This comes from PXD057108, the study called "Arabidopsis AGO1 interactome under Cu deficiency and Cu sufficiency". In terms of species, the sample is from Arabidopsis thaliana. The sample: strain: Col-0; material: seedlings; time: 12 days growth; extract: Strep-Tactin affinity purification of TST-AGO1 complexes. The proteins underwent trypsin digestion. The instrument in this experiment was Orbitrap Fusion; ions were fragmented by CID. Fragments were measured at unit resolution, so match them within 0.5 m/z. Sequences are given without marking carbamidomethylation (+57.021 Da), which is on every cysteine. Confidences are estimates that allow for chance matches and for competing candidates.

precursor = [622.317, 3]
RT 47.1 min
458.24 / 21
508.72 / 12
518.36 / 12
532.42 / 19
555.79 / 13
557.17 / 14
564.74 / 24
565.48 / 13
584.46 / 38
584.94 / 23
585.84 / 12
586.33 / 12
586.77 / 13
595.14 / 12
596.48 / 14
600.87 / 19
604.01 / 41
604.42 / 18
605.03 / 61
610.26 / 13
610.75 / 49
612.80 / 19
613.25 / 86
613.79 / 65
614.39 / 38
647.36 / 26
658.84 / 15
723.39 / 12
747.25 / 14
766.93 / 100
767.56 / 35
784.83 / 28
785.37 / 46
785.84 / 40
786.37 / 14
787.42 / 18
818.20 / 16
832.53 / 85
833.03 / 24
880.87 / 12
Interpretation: NSMSEKLAEDIDSAVKK (high)
Mods: none; Chemical formula: C77H133N21O30S; Theoretical neutral mass: 1863.9248 Da; Share of listed intensity explained: 25%; Cleavages seen: 7 of 16; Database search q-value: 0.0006; Precursor neutral mass: 1863.929 Da; Residues whose order the peaks leave open: E5-K6, L7-I11, S13-K17
Fragment matches:
532.42	y_5
584.46	y_16 3+
595.14	y_11 2+
647.36	y_6
723.39	y_13 2+
766.93	y_14 2+
832.53	y_15 2+